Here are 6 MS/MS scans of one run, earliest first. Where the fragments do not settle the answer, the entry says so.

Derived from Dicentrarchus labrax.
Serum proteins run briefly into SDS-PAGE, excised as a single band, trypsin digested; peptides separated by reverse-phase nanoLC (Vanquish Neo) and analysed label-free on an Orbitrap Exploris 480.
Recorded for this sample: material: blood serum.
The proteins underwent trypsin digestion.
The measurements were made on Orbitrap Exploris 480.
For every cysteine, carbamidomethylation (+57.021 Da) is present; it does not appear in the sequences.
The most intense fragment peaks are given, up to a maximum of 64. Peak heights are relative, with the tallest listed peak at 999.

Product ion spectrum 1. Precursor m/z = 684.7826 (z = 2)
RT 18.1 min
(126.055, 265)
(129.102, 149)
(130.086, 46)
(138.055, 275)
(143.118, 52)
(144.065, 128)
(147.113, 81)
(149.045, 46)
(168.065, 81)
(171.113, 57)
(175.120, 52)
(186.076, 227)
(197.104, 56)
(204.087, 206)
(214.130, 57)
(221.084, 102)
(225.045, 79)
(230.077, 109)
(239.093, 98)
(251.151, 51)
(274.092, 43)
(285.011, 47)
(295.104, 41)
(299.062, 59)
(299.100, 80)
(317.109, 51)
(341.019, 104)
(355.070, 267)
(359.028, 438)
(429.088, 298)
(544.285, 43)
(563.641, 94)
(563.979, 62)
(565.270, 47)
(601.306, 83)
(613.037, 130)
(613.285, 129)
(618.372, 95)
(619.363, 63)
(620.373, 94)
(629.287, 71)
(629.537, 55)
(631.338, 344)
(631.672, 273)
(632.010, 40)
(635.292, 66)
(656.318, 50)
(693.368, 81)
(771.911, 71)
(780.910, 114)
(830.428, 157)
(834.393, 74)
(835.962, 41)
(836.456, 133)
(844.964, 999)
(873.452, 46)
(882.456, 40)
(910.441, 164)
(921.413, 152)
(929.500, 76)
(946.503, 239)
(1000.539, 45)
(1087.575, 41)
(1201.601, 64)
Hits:
1. DNSMSAQTQ[Deamidated]EEK [leaning, 75%]
2. DNSMSAQ[Deamidated]TQEEK [doubtful, 5%]
3. other [doubtful, 20%]
Protein match: EGF-like domain-containing protein (LOC127374539, A0A8C4H5Z3)
Residues: 167-178
Precursor neutral mass: 1367.551 Da
Peak labels (top candidate):
(126.055, 265) ?
(129.102, 149) y1-H2O
(130.086, 46) y1-NH3
(138.055, 275) ?
(143.118, 52) ?
(144.065, 128) ?
(147.113, 81) y1
(149.045, 46) ?
(168.065, 81) ?
(171.113, 57) ?
(175.120, 52) ?
(186.076, 227) ?
(197.104, 56) ?
(204.087, 206) ?
(214.130, 57) ?
(221.084, 102) ?
(225.045, 79) ?
(230.077, 109) b2
(239.093, 98) ?
(251.151, 51) ?
(274.092, 43) ?
(285.011, 47) ?
(295.104, 41) ?
(299.062, 59) ?
(299.100, 80) b3-H2O
(317.109, 51) b3
(341.019, 104) ?
(355.070, 267) ?
(359.028, 438) ?
(429.088, 298) ?
(544.285, 43) ?
(563.641, 94) ?
(563.979, 62) ?
(565.270, 47) ?
(601.306, 83) ?
(613.037, 130) ?
(613.285, 129) ?
(618.372, 95) ?
(619.363, 63) ?
(620.373, 94) ?
(629.287, 71) ?
(629.537, 55) ?
(631.338, 344) ?
(631.672, 273) ?
(632.010, 40) ?
(635.292, 66) y5
(656.318, 50) ?
(693.368, 81) ?
(771.911, 71) ?
(780.910, 114) ?
(830.428, 157) ?
(834.393, 74) y7
(835.962, 41) ?
(836.456, 133) ?
(844.964, 999) ?
(873.452, 46) ?
(882.456, 40) ?
(910.441, 164) ?
(921.413, 152) y8
(929.500, 76) ?
(946.503, 239) ?
(1000.539, 45) ?
(1087.575, 41) ?
(1201.601, 64) ?

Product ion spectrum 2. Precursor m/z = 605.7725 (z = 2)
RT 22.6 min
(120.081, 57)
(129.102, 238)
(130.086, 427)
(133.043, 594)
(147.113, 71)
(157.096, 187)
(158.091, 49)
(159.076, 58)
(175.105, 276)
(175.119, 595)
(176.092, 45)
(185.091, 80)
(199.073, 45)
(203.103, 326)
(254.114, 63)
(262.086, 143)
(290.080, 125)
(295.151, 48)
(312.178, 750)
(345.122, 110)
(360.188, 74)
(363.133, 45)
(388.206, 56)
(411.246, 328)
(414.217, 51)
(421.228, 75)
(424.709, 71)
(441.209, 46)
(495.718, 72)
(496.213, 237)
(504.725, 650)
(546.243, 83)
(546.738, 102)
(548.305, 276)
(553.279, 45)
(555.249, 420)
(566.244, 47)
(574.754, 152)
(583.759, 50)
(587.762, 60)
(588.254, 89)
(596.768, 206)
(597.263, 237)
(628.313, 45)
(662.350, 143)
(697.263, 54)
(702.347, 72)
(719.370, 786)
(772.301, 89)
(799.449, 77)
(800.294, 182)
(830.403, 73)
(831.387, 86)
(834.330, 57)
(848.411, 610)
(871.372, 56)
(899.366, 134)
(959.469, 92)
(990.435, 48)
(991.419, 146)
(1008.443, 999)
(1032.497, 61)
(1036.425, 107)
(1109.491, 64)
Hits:
1. TTCEGNHVHR [confident, 99%]
Modified residues: only the fixed ones
Share of listed intensity explained: 81%
Precursor neutral mass: 1209.530 Da
Peak labels:
(120.081, 57) ?
(129.102, 238) ?
(130.086, 427) ?
(133.043, 594) imm. C(cam)
(147.113, 71) ?
(157.096, 187) ?
(158.091, 49) y1-NH3
(159.076, 58) ?
(175.105, 276) a2
(175.119, 595) y1
(176.092, 45) ?
(185.091, 80) b2-H2O
(199.073, 45) ?
(203.103, 326) b2
(254.114, 63) ?
(262.086, 143) int. TC
(290.080, 125) int. CE
(295.151, 48) y2-NH3
(312.178, 750) y2
(345.122, 110) b3-H2O
(360.188, 74) y6++
(363.133, 45) b3
(388.206, 56) ?
(411.246, 328) y3
(414.217, 51) ?
(421.228, 75) ?
(424.709, 71) y7++
(441.209, 46) ?
(495.718, 72) y8-H2O++
(496.213, 237) y8-NH3++
(504.725, 650) y8++
(546.243, 83) y9-H2O++
(546.738, 102) y9-NH3++
(548.305, 276) y4
(553.279, 45) ?
(555.249, 420) y9++
(566.244, 47) ?
(574.754, 152) ?
(583.759, 50) ?
(587.762, 60) ?
(588.254, 89) ?
(596.768, 206) precursor-H2O++
(597.263, 237) precursor-NH3++
(628.313, 45) ?
(662.350, 143) y5
(697.263, 54) ?
(702.347, 72) y6-NH3
(719.370, 786) y6
(772.301, 89) a7
(799.449, 77) ?
(800.294, 182) b7
(830.403, 73) y7-H2O
(831.387, 86) y7-NH3
(834.330, 57) ?
(848.411, 610) y7
(871.372, 56) a8
(899.366, 134) b8
(959.469, 92) ?
(990.435, 48) y8-H2O
(991.419, 146) y8-NH3
(1008.443, 999) y8
(1032.497, 61) ?
(1036.425, 107) b9
(1109.491, 64) y9

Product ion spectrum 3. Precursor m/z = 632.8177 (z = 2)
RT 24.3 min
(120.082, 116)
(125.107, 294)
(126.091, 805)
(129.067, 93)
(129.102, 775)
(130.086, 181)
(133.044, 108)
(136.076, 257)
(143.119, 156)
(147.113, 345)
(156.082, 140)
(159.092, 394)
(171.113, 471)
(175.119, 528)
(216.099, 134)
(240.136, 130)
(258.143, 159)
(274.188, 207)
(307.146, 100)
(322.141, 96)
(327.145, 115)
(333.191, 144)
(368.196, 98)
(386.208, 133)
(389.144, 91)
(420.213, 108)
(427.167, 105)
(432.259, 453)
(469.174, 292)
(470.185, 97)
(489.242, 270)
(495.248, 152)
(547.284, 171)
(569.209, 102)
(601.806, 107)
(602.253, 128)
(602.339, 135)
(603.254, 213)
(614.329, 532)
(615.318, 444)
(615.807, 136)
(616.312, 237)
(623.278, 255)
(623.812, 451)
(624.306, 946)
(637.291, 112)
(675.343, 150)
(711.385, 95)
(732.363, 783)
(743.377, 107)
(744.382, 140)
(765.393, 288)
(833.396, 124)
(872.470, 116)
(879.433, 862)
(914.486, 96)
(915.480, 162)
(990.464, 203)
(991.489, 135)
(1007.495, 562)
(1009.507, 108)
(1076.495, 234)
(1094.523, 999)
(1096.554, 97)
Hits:
1. [Acetyl]-KSQFGQDVSAR [fairly confident, 90%]
Modified residues: acetylation on the N-terminus
Share of listed intensity explained: 46%
Protein match: Apolipoprotein A-IV (A0A8C4DD04)
Residues: 87-97
Precursor neutral mass: 1263.621 Da
Peak labels:
(120.082, 116) imm. F
(125.107, 294) ?
(126.091, 805) ?
(129.067, 93) ?
(129.102, 775) ?
(130.086, 181) ?
(133.044, 108) ?
(136.076, 257) ?
(143.119, 156) a1
(147.113, 345) ?
(156.082, 140) ?
(159.092, 394) ?
(171.113, 471) b1
(175.119, 528) y1
(216.099, 134) int. SQ
(240.136, 130) b2-H2O
(258.143, 159) b2
(274.188, 207) ?
(307.146, 100) ?
(322.141, 96) ?
(327.145, 115) ?
(333.191, 144) y3
(368.196, 98) b3-H2O
(386.208, 133) b3
(389.144, 91) ?
(420.213, 108) ?
(427.167, 105) ?
(432.259, 453) y4
(469.174, 292) ?
(470.185, 97) ?
(489.242, 270) ?
(495.248, 152) y9-H2O++
(547.284, 171) y5
(569.209, 102) ?
(601.806, 107) ?
(602.253, 128) ?
(602.339, 135) ?
(603.254, 213) ?
(614.329, 532) ?
(615.318, 444) ?
(615.807, 136) ?
(616.312, 237) ?
(623.278, 255) ?
(623.812, 451) precursor-H2O++
(624.306, 946) precursor-NH3++
(637.291, 112) ?
(675.343, 150) y6
(711.385, 95) ?
(732.363, 783) y7
(743.377, 107) ?
(744.382, 140) ?
(765.393, 288) ?
(833.396, 124) ?
(872.470, 116) ?
(879.433, 862) y8
(914.486, 96) ?
(915.480, 162) ?
(990.464, 203) y9-NH3
(991.489, 135) ?
(1007.495, 562) y9
(1009.507, 108) ?
(1076.495, 234) ?
(1094.523, 999) y10
(1096.554, 97) ?

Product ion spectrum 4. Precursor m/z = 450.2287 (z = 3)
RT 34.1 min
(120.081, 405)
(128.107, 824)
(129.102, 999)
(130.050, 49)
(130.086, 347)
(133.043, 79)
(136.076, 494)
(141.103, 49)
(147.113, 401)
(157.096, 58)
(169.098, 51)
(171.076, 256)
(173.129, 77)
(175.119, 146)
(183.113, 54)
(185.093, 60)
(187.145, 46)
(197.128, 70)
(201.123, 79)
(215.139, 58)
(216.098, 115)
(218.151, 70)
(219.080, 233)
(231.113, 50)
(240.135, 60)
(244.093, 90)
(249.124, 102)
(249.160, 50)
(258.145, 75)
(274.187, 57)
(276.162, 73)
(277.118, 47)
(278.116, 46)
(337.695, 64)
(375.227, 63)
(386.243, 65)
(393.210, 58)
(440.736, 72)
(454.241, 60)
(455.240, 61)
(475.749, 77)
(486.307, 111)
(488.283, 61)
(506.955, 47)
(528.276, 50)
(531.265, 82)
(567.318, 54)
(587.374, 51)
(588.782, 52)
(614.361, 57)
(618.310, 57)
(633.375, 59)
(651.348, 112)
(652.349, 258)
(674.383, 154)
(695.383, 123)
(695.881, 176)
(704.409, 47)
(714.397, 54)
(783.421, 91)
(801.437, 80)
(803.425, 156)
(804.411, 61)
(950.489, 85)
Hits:
1. [Acetyl]-LNEFEGNKVEK [fairly confident, 85%]
2. other [doubtful, 15%]
Modified residues: acetylation on the N-terminus
Share of listed intensity explained: 46%
Protein match: Cystatin fetuin-A-type domain-containing protein (ahsg1, A0A8P4FWC9)
Residues: 56-66
Precursor neutral mass: 1347.664 Da
Peak labels:
(120.081, 405) imm. F
(128.107, 824) a1
(129.102, 999) y1-H2O
(130.050, 49) ?
(130.086, 347) y1-NH3
(133.043, 79) ?
(136.076, 494) ?
(141.103, 49) ?
(147.113, 401) y1
(157.096, 58) ?
(169.098, 51) ?
(171.076, 256) ?
(173.129, 77) ?
(175.119, 146) ?
(183.113, 54) ?
(185.093, 60) ?
(187.145, 46) ?
(197.128, 70) ?
(201.123, 79) ?
(215.139, 58) ?
(216.098, 115) ?
(218.151, 70) ?
(219.080, 233) ?
(231.113, 50) ?
(240.135, 60) ?
(244.093, 90) ?
(249.124, 102) ?
(249.160, 50) ?
(258.145, 75) y2-H2O
(274.187, 57) ?
(276.162, 73) ?
(277.118, 47) ?
(278.116, 46) ?
(337.695, 64) y6++
(375.227, 63) y3
(386.243, 65) ?
(393.210, 58) y7-H2O++
(440.736, 72) ?
(454.241, 60) ?
(455.240, 61) ?
(475.749, 77) y8++
(486.307, 111) ?
(488.283, 61) ?
(506.955, 47) ?
(528.276, 50) ?
(531.265, 82) y9-H2O++
(567.318, 54) ?
(587.374, 51) ?
(588.782, 52) y10-NH3++
(614.361, 57) ?
(618.310, 57) ?
(633.375, 59) ?
(651.348, 112) ?
(652.349, 258) ?
(674.383, 154) y6
(695.383, 123) ?
(695.881, 176) ?
(704.409, 47) ?
(714.397, 54) ?
(783.421, 91) ?
(801.437, 80) ?
(803.425, 156) y7
(804.411, 61) ?
(950.489, 85) y8

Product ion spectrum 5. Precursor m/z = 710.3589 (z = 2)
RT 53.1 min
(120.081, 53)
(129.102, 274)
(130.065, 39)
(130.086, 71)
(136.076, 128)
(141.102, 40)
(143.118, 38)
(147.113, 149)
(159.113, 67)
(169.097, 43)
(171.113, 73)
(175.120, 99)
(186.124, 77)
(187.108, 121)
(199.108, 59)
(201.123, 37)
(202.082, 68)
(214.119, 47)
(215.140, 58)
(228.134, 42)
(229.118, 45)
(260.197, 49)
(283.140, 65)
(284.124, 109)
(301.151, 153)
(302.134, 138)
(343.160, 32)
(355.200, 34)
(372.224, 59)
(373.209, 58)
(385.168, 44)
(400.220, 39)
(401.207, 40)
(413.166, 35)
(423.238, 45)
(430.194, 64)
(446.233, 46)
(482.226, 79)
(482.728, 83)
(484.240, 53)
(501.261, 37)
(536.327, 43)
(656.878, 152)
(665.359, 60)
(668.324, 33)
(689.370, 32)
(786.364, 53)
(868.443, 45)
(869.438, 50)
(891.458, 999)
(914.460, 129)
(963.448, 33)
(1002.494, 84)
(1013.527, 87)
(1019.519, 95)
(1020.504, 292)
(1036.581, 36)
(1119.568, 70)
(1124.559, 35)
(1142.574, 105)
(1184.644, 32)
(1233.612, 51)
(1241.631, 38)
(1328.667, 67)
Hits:
1. VSNVQ[Deamidated]PEEITFR [confident, 99%]
Modified residues: deamidation on Q5
Share of listed intensity explained: 52%
Protein match: Complement C3 (LOC127354389, A0A8C4HN87)
Residues: 1423-1434
Precursor neutral mass: 1418.703 Da
Peak labels:
(120.081, 53) imm. F
(129.102, 274) ?
(130.065, 39) ?
(130.086, 71) ?
(136.076, 128) ?
(141.102, 40) ?
(143.118, 38) ?
(147.113, 149) ?
(159.113, 67) a2
(169.097, 43) b2-H2O
(171.113, 73) ?
(175.120, 99) y1
(186.124, 77) int. NV-CO
(187.108, 121) b2
(199.108, 59) ?
(201.123, 37) int. VQ[Deamidated]-CO
(202.082, 68) int. SN
(214.119, 47) int. NV
(215.140, 58) int. IT
(228.134, 42) ?
(229.118, 45) int. VQ[Deamidated]
(260.197, 49) ?
(283.140, 65) b3-H2O
(284.124, 109) b3-NH3
(301.151, 153) b3
(302.134, 138) ?
(343.160, 32) int. NVQ[Deamidated]
(355.200, 34) ?
(372.224, 59) a4
(373.209, 58) ?
(385.168, 44) ?
(400.220, 39) b4
(401.207, 40) ?
(413.166, 35) ?
(423.238, 45) y3
(430.194, 64) int. SNVQ[Deamidated]
(446.233, 46) y7++
(482.226, 79) ?
(482.728, 83) ?
(484.240, 53) ?
(501.261, 37) ?
(536.327, 43) ?
(656.878, 152) ?
(665.359, 60) y5
(668.324, 33) ?
(689.370, 32) ?
(786.364, 53) ?
(868.443, 45) ?
(869.438, 50) ?
(891.458, 999) y7
(914.460, 129) ?
(963.448, 33) ?
(1002.494, 84) y8-H2O
(1013.527, 87) ?
(1019.519, 95) ?
(1020.504, 292) y8
(1036.581, 36) ?
(1119.568, 70) y9
(1124.559, 35) ?
(1142.574, 105) ?
(1184.644, 32) ?
(1233.612, 51) y10
(1241.631, 38) ?
(1328.667, 67) ?

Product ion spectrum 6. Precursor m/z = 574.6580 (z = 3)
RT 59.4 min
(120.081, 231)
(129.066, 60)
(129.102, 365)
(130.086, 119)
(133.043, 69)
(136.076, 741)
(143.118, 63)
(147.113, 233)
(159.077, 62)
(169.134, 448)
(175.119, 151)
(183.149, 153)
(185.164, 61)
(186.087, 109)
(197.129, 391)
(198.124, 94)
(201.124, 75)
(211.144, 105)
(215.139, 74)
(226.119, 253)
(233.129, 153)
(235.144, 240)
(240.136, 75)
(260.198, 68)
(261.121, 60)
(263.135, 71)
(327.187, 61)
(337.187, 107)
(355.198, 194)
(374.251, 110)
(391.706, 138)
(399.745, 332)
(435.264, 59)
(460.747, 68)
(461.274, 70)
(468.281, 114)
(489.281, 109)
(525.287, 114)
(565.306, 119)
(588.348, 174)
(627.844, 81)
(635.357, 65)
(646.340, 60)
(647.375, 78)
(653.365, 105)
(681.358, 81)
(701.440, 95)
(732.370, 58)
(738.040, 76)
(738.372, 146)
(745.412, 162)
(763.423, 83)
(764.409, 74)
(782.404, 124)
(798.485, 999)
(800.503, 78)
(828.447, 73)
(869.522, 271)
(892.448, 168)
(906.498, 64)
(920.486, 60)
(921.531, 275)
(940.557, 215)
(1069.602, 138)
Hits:
1. [Delta:H(2)C(2)]-VATGLGQEAAPLVDKAR [fairly confident, 85%]
2. other [doubtful, 15%]
Modified residues: an acetaldehyde adduct on the N-terminus
Share of listed intensity explained: 48%
Protein match: Apolipoprotein A-II (apoa2, A0A8C4DAE6)
Residues: 90-106
Precursor neutral mass: 1720.952 Da
Peak labels:
(120.081, 231) ?
(129.066, 60) ?
(129.102, 365) ?
(130.086, 119) ?
(133.043, 69) ?
(136.076, 741) ?
(143.118, 63) ?
(147.113, 233) ?
(159.077, 62) int. TG
(169.134, 448) a2
(175.119, 151) y1
(183.149, 153) int. PL-CO
(185.164, 61) ?
(186.087, 109) int. GQ
(197.129, 391) b2
(198.124, 94) ?
(201.124, 75) ?
(211.144, 105) int. PL
(215.139, 74) ?
(226.119, 253) ?
(233.129, 153) ?
(235.144, 240) ?
(240.136, 75) int. AAP
(260.198, 68) ?
(261.121, 60) ?
(263.135, 71) ?
(327.187, 61) ?
(337.187, 107) b4-H2O
(355.198, 194) b4
(374.251, 110) y3
(391.706, 138) ?
(399.745, 332) y7++
(435.264, 59) y8++
(460.747, 68) ?
(461.274, 70) ?
(468.281, 114) b5
(489.281, 109) y4
(525.287, 114) ?
(565.306, 119) ?
(588.348, 174) y5
(627.844, 81) y12++
(635.357, 65) b7-H2O
(646.340, 60) ?
(647.375, 78) ?
(653.365, 105) b7
(681.358, 81) ?
(701.440, 95) ?
(732.370, 58) ?
(738.040, 76) ?
(738.372, 146) ?
(745.412, 162) ?
(763.423, 83) y15++
(764.409, 74) ?
(782.404, 124) b8
(798.485, 999) y7
(800.503, 78) ?
(828.447, 73) ?
(869.522, 271) y8
(892.448, 168) ?
(906.498, 64) ?
(920.486, 60) ?
(921.531, 275) ?
(940.557, 215) y9
(1069.602, 138) y10